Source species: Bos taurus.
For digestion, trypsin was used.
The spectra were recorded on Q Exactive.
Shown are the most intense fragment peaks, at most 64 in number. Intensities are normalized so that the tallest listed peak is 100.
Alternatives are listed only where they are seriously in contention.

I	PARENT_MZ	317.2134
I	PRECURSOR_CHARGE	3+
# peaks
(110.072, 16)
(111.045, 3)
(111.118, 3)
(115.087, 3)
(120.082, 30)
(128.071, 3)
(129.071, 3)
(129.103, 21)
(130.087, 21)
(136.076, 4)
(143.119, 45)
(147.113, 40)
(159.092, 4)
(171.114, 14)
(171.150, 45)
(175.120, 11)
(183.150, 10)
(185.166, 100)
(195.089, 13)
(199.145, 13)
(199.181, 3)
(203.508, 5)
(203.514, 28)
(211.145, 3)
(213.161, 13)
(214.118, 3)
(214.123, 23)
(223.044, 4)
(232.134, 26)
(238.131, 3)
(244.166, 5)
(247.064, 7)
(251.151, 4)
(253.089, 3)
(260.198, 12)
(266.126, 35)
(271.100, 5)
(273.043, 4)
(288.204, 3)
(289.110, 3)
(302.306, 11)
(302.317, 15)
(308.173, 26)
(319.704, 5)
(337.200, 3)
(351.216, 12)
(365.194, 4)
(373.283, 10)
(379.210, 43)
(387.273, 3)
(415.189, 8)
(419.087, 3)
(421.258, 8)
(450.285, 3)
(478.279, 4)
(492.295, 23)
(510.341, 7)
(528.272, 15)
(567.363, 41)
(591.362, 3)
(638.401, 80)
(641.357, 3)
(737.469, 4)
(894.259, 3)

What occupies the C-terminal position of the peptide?
Lysine, K.

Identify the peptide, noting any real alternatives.
- LVVAGHLLK	almost certain, 99%

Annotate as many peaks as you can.
H immonium (110.072) | y1-H2O (129.103) | y1-NH3 (130.087) | y1 (147.113) | a2 (185.166) | b2 (213.161) | y2 (260.198) | int AGH (266.126) | int GHL (308.173) | y6^2 (319.704) | int VAGH (365.194) | y3 (373.283) | int AGHL (379.210) | int GHLL (421.258) | y4 (510.341) | y5 (567.363) | y6 (638.401) | y7 (737.469)

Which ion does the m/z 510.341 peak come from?
m/z 510.341 is assigned as y4, that is, the last 4 residues (HLLK), charge 1+.